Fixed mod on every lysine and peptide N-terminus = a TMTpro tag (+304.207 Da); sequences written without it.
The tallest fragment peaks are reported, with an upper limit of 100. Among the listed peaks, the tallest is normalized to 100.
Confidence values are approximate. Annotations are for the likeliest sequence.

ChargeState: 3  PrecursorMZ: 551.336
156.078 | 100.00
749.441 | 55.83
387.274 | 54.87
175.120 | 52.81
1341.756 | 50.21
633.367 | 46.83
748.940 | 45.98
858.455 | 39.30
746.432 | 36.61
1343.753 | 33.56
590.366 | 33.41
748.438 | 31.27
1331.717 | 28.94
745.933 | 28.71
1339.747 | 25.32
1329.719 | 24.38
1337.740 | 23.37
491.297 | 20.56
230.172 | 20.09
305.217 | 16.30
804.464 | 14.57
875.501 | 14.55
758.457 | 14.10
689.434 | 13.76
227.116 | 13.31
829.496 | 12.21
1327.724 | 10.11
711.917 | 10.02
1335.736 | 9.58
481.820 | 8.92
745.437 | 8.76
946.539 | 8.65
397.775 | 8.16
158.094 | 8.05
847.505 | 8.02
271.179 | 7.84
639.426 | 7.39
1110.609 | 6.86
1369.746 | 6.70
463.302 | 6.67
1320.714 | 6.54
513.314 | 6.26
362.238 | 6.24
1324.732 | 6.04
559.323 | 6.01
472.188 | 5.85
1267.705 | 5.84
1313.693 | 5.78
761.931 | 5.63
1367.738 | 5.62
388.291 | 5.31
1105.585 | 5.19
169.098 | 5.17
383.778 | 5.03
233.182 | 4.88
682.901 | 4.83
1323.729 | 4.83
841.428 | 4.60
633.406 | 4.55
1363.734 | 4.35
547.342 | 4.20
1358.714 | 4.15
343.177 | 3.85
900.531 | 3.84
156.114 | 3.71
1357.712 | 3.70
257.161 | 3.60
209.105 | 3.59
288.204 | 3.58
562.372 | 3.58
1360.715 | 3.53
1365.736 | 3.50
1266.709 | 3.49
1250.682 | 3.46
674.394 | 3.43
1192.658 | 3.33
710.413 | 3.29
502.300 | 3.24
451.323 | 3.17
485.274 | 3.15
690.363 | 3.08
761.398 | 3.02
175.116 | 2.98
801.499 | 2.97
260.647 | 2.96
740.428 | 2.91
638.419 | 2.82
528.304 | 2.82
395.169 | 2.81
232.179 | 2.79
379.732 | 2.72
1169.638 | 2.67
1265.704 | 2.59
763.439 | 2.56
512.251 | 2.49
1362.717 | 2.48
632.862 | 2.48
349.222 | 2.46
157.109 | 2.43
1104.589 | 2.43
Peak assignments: y1 +R at 175.120 | y2 +L at 288.204 | y3 +V at 387.274 | y4 +D at 502.300 | y5 +G at 559.323 | y6 +M at 690.363 | y7 +A at 761.398 | y8 +P at 858.455 | b1 +G at 362.238 | b2(2+) +K at 397.775 | b4(2+) +PA at 481.820 | b5(2+) +M at 547.342 | b7(2+) +GD at 633.367 | b8(2+) +V at 682.901 | y1-H2O at 157.109 | y1-NH3 at 158.094 | y2-NH3 at 271.179 | y4-NH3 at 485.274 | y8-NH3 at 841.428 | int PAMGD at 472.188 | intact tag at 305.217
Potential peptides:
1. GKPAMGDVLR (very strong)
Modified residues: only the fixed ones; Elemental formula: C60[13C]14H128N16[15N]4O19S; Calculated monoisotopic mass: 1650.9736 Da; Explained intensity: 24%; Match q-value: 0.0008; Observed mass: 1650.986 Da

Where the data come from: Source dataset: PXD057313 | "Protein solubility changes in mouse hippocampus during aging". The sample comes from Mus musculus. Sample details: run type: fraction series; material: hippocampus; fraction: 9. The sample was digested using trypsin. Measured on Orbitrap Exploris 480 (HCD).